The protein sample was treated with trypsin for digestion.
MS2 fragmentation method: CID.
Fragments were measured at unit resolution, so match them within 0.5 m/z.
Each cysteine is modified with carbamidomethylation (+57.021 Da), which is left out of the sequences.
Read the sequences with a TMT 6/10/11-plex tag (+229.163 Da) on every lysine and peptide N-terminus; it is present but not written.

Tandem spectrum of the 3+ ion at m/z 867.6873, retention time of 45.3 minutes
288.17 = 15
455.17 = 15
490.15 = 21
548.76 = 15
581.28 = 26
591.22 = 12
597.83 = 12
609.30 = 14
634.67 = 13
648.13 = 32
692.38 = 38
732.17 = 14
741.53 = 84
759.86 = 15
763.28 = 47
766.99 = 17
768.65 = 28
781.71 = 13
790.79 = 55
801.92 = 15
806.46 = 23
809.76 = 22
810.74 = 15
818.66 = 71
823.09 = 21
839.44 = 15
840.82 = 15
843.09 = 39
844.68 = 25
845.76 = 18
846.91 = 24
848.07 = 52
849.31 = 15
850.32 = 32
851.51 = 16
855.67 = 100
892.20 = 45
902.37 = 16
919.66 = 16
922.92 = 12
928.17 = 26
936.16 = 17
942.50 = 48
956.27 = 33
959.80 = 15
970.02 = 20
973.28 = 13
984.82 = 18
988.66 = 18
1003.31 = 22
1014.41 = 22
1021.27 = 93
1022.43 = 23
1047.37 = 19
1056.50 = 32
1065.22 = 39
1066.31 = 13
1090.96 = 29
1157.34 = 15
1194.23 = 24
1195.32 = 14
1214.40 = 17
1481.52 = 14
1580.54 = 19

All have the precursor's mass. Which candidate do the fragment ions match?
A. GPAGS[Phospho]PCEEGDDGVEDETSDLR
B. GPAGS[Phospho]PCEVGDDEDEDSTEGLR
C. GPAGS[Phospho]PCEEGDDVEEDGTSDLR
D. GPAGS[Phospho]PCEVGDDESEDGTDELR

(C)
Ion matches (b and y): 9 for A, 7 for B, 14 for C and 7 for D.

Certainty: near certain
Peak identities: 855.67 = b14 2+, 1021.27 = y9, 741.53 = b12 2+ or b13-H3PO4 2+, 790.79 = b13 2+, 763.28 = y7, 892.20 = y8, 1065.22 = b8, 692.38 = b12-H3PO4 2+, 648.13 = y6, 1056.50 = b18 2+, 1090.96 = b19-H2O 2+, 768.65 = y14 2+, 928.17 = b16-H3PO4 2+, 1194.23 = b9, 806.46 = b14-H3PO4 2+, 1022.43 = y9 13C, 1003.31 = y9-H2O, 490.15 = y4, 1047.37 = b18-H2O 2+ or b8-H2O, 1580.54 = b13, 1214.40 = b21 2+, 936.16 = b7, 919.66 = b15 2+, 288.17 = y2, 455.17 = b3, 759.86 = y14-H2O 2+, 1157.34 = b20 2+, 1195.32 = b9 13C, 1481.52 = b12, 732.17 = b12-H2O 2+, 634.67 = b11-H3PO4 2+, 781.71 = b13-H2O 2+, 1066.31 = b8 13C, 591.22 = y5